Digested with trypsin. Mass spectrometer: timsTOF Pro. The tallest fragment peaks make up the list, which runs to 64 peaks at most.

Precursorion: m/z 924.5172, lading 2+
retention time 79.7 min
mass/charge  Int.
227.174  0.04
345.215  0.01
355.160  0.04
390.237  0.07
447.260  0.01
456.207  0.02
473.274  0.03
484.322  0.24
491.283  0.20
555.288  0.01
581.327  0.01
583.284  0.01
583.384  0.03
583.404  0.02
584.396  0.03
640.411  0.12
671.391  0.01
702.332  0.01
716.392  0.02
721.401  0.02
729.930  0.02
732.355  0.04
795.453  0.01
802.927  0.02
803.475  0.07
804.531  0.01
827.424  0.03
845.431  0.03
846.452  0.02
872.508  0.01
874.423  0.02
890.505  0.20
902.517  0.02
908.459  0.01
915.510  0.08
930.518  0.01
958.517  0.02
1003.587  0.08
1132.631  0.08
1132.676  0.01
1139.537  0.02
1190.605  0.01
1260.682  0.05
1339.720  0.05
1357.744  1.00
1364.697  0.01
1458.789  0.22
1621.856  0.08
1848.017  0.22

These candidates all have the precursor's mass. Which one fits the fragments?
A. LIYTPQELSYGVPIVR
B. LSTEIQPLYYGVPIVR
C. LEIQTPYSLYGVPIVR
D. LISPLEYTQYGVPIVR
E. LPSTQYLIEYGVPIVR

The answer is LIYTPQELSYGVPIVR, option A. Looking at matched b and y ions, we get 18 for A, 5 for B, 7 for C, 7 for D and 5 for E.

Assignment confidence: 99%
Peak assignments: 484.322 y(4) | 583.384 y(5) | 640.411 y(6) | 803.475 y(7) | 890.505 y(8) | 1003.587 y(9) | 1132.631 y(10) | 1260.682 y(11) | 1357.744 y(12) | 1458.789 y(13) | 1621.856 y(14) | 227.174 b(2) | 390.237 b(3) | 491.283 b(4) | 716.392 b(6) | 845.431 b(7) | 958.517 b(8) | 1364.697 b(12) | 1339.720 y(12)-H2O | 473.274 b(4)-H2O | 827.424 b(7)-H2O | 1190.605 b(10)-H2O | 930.518 a(8) | 915.510 precursor-H2O^2 | 1848.017 precursor | 355.160 internal-PQE | 456.207 internal-TPQE